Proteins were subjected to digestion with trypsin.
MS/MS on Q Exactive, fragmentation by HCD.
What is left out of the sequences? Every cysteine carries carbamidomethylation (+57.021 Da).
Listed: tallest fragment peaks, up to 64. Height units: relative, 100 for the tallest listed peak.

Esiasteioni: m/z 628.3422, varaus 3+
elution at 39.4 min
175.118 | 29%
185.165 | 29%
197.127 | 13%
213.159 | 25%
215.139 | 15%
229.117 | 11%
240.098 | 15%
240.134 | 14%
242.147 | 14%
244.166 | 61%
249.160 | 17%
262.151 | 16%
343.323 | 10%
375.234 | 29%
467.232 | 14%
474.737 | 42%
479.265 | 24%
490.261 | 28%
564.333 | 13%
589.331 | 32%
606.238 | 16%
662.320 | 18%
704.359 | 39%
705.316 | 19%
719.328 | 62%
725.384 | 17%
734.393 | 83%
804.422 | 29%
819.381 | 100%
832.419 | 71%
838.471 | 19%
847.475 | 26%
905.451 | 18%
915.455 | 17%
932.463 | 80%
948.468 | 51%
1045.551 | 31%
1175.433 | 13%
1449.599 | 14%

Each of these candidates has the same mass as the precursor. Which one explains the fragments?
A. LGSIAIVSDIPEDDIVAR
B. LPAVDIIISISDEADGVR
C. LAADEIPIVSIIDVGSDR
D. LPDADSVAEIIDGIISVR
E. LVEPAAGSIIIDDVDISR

E - LVEPAAGSIIIDDVDISR. Match counts for b and y ions: 1 for A, 1 for B, 1 for C, 1 for D and 12 for E.

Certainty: 0.99
Peak annotations: y7 at 819.381, y8 at 932.463, y6 at 704.359, y5 at 589.331, y9 at 1045.551, y3 at 375.234, y1 at 175.118, a2 at 185.165, y4 at 490.261, b2 at 213.159, b9 at 838.471, b8 at 725.384, y2 at 262.151, int PAA at 240.134, int VE at 229.117